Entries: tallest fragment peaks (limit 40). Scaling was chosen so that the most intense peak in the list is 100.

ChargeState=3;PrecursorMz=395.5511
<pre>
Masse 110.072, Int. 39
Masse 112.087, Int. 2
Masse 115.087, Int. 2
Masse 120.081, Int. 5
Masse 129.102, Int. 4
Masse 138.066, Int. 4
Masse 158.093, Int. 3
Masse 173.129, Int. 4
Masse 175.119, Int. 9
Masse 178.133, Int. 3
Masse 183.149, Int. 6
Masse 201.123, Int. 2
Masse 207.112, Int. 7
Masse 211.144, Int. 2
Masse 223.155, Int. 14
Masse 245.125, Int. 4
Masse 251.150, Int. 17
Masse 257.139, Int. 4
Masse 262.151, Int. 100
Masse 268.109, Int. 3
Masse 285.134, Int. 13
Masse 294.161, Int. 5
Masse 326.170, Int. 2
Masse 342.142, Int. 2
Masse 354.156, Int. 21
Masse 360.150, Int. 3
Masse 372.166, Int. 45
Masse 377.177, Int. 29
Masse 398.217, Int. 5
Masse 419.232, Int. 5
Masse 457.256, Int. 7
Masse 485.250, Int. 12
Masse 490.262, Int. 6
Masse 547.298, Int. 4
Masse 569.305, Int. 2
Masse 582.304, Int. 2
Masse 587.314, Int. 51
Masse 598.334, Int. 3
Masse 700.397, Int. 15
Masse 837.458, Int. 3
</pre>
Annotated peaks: 175.119 y1; 294.161 y4++; 700.397 y5; 285.134 b2; 372.166 b3; 485.250 b4; 598.334 b5; 158.093 y1-NH3; 354.156 b3-H2O; 257.139 a2; 457.256 a4; 173.129 internal SL-CO; 201.123 internal SL; 110.072 imm. H; 112.087 imm. R-NH3; 120.081 imm. F
Assignment: HFSLLKHM(+15.99)R (0.50); alternatively HFSLKLHM(+15.99)R (0.20); alternatively something unlisted (0.30)
The order of two neighbouring residues is in doubt.

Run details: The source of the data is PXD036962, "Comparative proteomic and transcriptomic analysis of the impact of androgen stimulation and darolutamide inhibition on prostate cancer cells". Origin (species): Homo sapiens. Sample conditions: strain: VCaP; material: prostate cancer cell line. Proteolysis was carried out with trypsin. Tandem mass spectra were obtained on Q Exactive Plus by means of HCD fragmentation.